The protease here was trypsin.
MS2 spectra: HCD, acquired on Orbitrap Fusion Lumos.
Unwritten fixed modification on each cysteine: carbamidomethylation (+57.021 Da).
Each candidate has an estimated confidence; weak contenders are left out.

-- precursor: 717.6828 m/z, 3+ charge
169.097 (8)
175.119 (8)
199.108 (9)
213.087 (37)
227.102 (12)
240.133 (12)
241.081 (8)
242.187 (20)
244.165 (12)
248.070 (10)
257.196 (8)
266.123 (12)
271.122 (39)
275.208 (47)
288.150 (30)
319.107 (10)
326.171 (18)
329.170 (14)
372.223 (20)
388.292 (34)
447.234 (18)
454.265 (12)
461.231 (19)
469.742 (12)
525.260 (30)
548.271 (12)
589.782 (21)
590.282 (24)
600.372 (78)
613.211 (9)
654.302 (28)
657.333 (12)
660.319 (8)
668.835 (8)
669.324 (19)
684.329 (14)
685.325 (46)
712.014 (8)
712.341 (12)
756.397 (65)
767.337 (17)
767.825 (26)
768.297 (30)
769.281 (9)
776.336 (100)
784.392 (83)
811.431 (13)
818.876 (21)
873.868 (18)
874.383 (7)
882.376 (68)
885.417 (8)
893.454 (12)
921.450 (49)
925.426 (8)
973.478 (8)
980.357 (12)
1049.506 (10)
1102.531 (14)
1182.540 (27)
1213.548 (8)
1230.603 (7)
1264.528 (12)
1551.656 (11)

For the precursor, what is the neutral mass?
By the relation M = (m/z − 1.00728) × 3, M is 2150.027 Da.

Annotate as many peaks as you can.
275.208 -> y2 +KK; 388.292 -> y3 +I; 600.372 -> y5 +PD; 973.478 -> y8 +EED; 1102.531 -> y9 +E; 684.329 -> y11(2+) +HQ; 288.150 -> b2 +MR; 548.271 -> b4 +PY; 685.325 -> b5 +H; 784.392 -> b6 +V; 921.450 -> b7 +H; 461.231 -> b7(2+); 1049.506 -> b8 +Q; 525.260 -> b8(2+); 589.782 -> b9(2+) +E; 654.302 -> b10(2+) +E; 1551.656 -> b12 +ED; 776.336 -> b12(2+); 882.376 -> b14(2+) +PD; 257.196 -> y2-H2O; 1213.548 -> y10-NH3; 271.122 -> b2-NH3; 266.123 -> b4-NH3(2+); 767.337 -> b12-H2O(2+); 767.825 -> b12-NH3(2+); 873.868 -> b14-NH3(2+); 657.333 -> a5; 756.397 -> a6; 893.454 -> a7; 712.014 -> prec-NH3(3+); 213.087 -> internal DP; 242.187 -> internal IK; 326.171 -> internal PDI; 454.265 -> internal PDIK; 590.282 -> b9(2+) M+1

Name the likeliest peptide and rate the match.
MRPYHVHQEEEDPDIKK (confidence 99%)

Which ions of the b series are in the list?
b2, b4, b5, b6, b7, b8, b9, b10, b12 and b14.

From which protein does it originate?
Ras-specific guanine nucleotide-releasing factor 2 (Rasgrf2, P70392), residues 192 to 208.

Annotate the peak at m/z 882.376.
The signal at m/z 882.376 is annotated b14(2+): the first 14 residues (MRPYHVHQEEEDPD), charge 2+.

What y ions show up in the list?
y2, y3, y5, y8, y9 and y11.